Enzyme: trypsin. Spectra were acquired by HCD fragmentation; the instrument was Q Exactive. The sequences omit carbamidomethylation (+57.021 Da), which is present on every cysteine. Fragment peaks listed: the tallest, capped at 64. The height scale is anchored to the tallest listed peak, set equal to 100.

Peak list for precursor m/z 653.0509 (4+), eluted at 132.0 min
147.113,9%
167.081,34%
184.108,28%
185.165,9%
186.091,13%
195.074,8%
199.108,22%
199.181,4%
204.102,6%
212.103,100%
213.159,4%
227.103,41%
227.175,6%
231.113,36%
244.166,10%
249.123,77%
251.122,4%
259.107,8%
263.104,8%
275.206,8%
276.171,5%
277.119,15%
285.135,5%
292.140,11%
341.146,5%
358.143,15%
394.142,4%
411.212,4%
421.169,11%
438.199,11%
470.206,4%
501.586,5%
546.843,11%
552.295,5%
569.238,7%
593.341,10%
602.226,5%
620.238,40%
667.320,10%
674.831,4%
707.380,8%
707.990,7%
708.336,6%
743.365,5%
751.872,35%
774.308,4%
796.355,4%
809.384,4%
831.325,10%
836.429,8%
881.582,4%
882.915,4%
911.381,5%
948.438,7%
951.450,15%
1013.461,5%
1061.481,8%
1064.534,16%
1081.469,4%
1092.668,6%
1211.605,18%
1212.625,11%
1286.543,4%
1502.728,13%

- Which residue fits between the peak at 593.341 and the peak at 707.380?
  They sit 114.039 apart, and that matches asparagine (N) (residue mass 114.043).

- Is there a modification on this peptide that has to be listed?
  No, nothing to report.

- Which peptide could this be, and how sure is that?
  EFPNPEMFDPGHFLDENGNFKK (near certain, 99%)

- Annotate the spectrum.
  y1 = 147.113; y2 = 275.206; y5 = 593.341; y6 = 707.380; y7 = 836.429; y8 = 951.450; y9 = 1064.534; y10 = 1211.605; y11++ = 674.831; y13 = 1502.728; y13++ = 751.872; y13+++ = 501.586; y14++ = 809.384; y15++ = 882.915; y16++ = 948.438; y18++ = 1061.481; y18+++ = 707.990; b2 = 277.119; y13-NH3++ = 743.365; b2-H2O = 259.107; b4-H2O = 470.206; a2 = 249.123; PGH internal = 292.140; NPE internal = 341.146; PEM internal = 358.143; MFD internal = 394.142; PNPE internal = 438.199; PGHFL internal = 552.295; PNPEM internal = 569.238; PEMFD internal = 620.238; PGHFLD internal = 667.320